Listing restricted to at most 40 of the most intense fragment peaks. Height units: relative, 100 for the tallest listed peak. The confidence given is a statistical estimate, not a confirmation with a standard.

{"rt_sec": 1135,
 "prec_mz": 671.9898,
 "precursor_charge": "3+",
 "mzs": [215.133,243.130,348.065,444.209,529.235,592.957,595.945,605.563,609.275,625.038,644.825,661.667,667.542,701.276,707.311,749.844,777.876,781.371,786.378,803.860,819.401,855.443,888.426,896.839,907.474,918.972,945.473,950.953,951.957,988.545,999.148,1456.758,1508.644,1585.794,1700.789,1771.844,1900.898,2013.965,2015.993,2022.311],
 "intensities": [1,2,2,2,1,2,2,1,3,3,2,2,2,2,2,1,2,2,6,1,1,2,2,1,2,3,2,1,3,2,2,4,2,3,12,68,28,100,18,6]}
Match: not identified
Neutral mass: 2012.948 Da

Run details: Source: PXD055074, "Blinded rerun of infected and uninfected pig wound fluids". Sampled organism(s): Sus scrofa domesticus. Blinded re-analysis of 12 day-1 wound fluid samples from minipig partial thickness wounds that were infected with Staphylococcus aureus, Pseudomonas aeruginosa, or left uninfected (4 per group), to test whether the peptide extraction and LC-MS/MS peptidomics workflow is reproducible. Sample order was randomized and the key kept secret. Experimental condition: material: wound fluid from dressing; time: 24 hours post infection (day 1); extract: endogenous peptides (30 kDa filtrate). Proteins were subjected to digestion with trypsin. Instrument for these spectra: timsTOF HT.